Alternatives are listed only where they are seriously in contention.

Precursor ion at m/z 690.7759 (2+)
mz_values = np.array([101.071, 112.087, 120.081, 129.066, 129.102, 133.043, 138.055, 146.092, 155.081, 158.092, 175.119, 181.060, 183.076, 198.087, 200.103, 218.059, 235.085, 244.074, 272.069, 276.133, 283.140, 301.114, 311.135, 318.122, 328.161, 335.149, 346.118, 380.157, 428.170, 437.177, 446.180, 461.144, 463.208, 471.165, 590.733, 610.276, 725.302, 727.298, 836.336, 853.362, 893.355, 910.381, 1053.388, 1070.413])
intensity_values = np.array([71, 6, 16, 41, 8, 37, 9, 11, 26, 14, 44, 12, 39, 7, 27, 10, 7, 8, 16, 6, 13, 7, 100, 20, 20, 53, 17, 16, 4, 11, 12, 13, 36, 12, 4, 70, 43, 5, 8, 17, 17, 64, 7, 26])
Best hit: [-17.0265]-QAQC[+57.0215]GQDFQC[+57.0215]R
How sure: almost certain
Elemental formula: C54H81N19O20S2; Calculated mass: 1379.5347 Da; Precursor error: +1.9 ppm; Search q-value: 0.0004; Protein: Complement component C8 alpha chain (C8a, Q8K182); Taxon: Mus musculus
Peak annotations:
y1	175.119
y2	335.149
y3	463.208
y4	610.276
y5	725.302
y6	853.362
y7	910.381
y8	1070.413
b2	183.076
b3	311.135
b4	471.165
y1-NH3	158.092
y2-NH3	318.122
y3-NH3	446.180
y6-NH3	836.336
y7-NH3	893.355
y8-NH3	1053.388
y9-H2O^2	590.733
a2	155.081
a3	283.140
internal-AQ	200.103
internal-C[+57.0215]G	218.059
internal-FQ	276.133
internal-GQD	301.114
internal-QC[+57.0215]G	346.118
internal-C[+57.0215]GQD	461.144
imm(Q)	101.071
imm(R-NH3)	112.087
imm(F)	120.081
imm(C(cam))	133.043

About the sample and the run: The sample material stems from Mus musculus. Sample conditions: strain: CD1; material: plasma; extract: heparin-bound fraction; health: normal pancreas. Proteolytic enzyme: trypsin. The peptides were measured on Q Exactive.